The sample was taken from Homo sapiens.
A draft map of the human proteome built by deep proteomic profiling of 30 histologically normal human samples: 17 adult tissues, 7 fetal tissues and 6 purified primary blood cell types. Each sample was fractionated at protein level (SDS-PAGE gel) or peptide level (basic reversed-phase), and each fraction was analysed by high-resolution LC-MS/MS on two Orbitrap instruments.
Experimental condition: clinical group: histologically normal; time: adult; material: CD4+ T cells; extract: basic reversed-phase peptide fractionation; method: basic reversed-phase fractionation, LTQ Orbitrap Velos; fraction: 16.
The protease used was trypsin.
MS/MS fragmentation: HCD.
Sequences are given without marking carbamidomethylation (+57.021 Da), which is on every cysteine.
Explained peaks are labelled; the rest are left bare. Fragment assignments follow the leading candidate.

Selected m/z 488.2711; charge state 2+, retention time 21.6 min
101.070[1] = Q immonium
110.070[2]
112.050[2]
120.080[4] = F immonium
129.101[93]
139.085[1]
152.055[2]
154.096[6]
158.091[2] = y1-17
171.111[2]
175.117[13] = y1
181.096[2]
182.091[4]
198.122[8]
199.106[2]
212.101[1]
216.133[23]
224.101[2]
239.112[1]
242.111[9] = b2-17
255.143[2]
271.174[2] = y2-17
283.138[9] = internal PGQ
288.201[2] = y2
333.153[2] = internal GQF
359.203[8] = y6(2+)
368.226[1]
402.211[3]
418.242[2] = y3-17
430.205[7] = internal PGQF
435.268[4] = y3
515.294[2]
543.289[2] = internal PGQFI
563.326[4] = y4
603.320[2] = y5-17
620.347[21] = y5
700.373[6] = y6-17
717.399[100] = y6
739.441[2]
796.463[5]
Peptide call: (+43.01)-SKPGQFIR (secure, 99%)
Calculated mass: 974.5298 Da; Precursor error: -2.2 ppm; Explained intensity: 55%; Bonds covered: 6 of 7; Protein: Na(+)/H(+) exchange regulatory cofactor NHE-RF1 (NHERF1, O14745); Protein positions: 173-180; Organism: Homo sapiens; Stretches of unproven order: S1-K2